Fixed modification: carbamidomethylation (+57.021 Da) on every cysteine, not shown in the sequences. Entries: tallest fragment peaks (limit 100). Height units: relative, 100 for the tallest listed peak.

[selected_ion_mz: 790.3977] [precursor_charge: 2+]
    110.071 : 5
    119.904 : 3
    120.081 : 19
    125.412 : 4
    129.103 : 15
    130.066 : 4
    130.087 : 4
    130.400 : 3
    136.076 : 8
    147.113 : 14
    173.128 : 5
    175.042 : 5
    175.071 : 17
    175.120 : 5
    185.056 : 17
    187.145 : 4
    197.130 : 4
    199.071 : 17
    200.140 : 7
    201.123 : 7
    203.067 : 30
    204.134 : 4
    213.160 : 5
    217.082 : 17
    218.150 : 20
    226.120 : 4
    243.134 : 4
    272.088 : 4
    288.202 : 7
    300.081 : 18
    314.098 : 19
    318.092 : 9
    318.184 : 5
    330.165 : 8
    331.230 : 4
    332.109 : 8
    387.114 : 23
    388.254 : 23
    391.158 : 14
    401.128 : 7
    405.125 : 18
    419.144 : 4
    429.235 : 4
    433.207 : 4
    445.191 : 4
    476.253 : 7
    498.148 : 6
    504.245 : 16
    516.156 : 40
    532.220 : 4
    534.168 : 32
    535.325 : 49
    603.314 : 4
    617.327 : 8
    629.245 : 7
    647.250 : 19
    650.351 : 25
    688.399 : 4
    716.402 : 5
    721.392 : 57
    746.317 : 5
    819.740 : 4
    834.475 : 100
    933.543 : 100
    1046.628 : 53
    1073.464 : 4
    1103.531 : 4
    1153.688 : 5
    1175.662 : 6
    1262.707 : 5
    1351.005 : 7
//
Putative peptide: DSDSEIVLADFGIAK
Estimated confidence: almost certain, 99%
Modified residues: none; Share of listed intensity explained: 85%; Backbone bonds with an ion: 13 of 14; Protein match: calcium/calmodulin-dependent protein kinase (BJF96_g4720, A0A2J8FFQ5); Protein's organism: Verticillium dahliae; Observed mass: 1578.781 Da
Assigned peaks:
120.081  immonium F
129.103  y1-H2O
130.087  y1-NH3
147.113  y1
175.071  a2
185.056  b2-H2O
199.071  int(SE-H2O)
200.140  y2-H2O
201.123  y2-NH3
203.067  b2
213.160  int(IV)
217.082  int(SE)
218.150  y2
243.134  int(EI)
300.081  b3-H2O
314.098  int(DSE-H2O)
318.092  b3
318.184  int(FGI)
330.165  int(SEI)
331.230  y3
332.109  int(DSE)
387.114  b4-H2O
388.254  y4
391.158  int(ADFG)
405.125  b4
419.144  int(SDSE)
429.235  int(SEIV)
433.207  int(DFGI)
445.191  int(DSEI)
516.156  b5-H2O
534.168  b5
535.325  y5
629.245  b6-H2O
647.250  b6
650.351  y6
721.392  y7
746.317  b7
834.475  y8
933.543  y9
1046.628  y10
1175.662  y11
1262.707  y12

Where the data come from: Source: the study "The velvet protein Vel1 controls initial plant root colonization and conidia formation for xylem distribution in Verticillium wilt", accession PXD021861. Species of origin: Verticillium dahliae JR2. Sample conditions: strain: JR2; material: mycelium; medium: potato dextrose medium; time: 72 h growth; extract: GFP-Trap affinity pull-down. The proteins underwent trypsin digestion. Acquisition instrument: Q Exactive HF. Fragment m/z values are singly charged equivalents where a charge could be assigned, and as recorded otherwise.